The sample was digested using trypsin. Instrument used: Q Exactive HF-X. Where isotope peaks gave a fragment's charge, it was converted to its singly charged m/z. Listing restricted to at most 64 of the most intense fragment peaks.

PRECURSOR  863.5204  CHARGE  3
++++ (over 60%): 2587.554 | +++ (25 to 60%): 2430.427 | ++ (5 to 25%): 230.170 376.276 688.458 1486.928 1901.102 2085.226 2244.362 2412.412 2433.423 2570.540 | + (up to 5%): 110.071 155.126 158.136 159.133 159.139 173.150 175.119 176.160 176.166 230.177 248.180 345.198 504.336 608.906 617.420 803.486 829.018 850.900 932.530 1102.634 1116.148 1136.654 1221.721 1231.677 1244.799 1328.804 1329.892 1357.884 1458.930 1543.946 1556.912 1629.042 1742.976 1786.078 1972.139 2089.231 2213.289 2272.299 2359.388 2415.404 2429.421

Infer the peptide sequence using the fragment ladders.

The precursor ion at m/z 863.5204 carries charge 3+, so its neutral mass is 2587.539 Da.

y ladder (C-terminus first), start = water + proton (19.018):
y1 376.276: +357.258 = K(+229.16)
y2 504.336: +128.060 = Q
y3 617.420: +113.084 = L/I
y4 688.458: +71.038 = A
y5 803.486: +115.028 = D
y6 932.530: +129.044 = E
y8 1102.634: +170.104 = a gap that may be A + V, or G + L/I (this step gives no order)
y9 1231.677: +129.043 = E
y 2244.362: +1012.685 = an unassigned stretch
From the last y ion to the intact peptide (MH+): 344.18 = D with the terminal +229.16

The b series goes from the N-terminus, and its starting value is a proton (1.007):
b1 345.198: +344.191 = D with the terminal +229.16
b 1244.799: +899.601 = an unassigned stretch
b 1357.884: +113.085 = L/I
b 1486.928: +129.044 = E
b 1543.946: +57.018 = G
b 1786.078: +242.132 = a gap that may be E + L/I (this step gives no order)
b 1901.102: +115.024 = D
b 1972.139: +71.037 = A
b 2085.226: +113.087 = L/I
b 2213.289: +128.063 = Q
Subtract the last b ion from the whole peptide (MH+, less water): 357.25 = K(+229.16)

Joining the ladders at b 1543.946 and y 932.530: 113.08 = L/I

What the steps support is (tmt)-D(899.601 Da)LEGLEDALQK(tmt); they leave the rest open. Each L may be isoleucine.

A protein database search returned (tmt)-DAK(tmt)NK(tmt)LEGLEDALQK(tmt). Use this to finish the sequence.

899.601 Da is AK(tmt)NK(tmt), whose residues add up to 899.596.
Total: 2587.536 Da calculated, 2587.539 Da from the precursor.

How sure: 99%
Fragment assignments: 376.276 is y1+ | 504.336 is y2+ | 617.420 is y3+ | 688.458 is y4+ | 803.486 is y5+ | 932.530 is y6+ | 1102.634 is y8+ | 1231.677 is y9+ | 2244.362 is y14+ | 345.198 is b1+ | 1244.799 is b5+ | 1357.884 is b6+ | 1486.928 is b7+ | 1543.946 is b8+ | 829.018 is b9++ | 1786.078 is b10+ | 1901.102 is b11+ | 1972.139 is b12+ | 2085.226 is b13+ | 2213.289 is b14+ | 1329.892 is a6+ | 1458.930 is a7+ | 230.170 is whole tag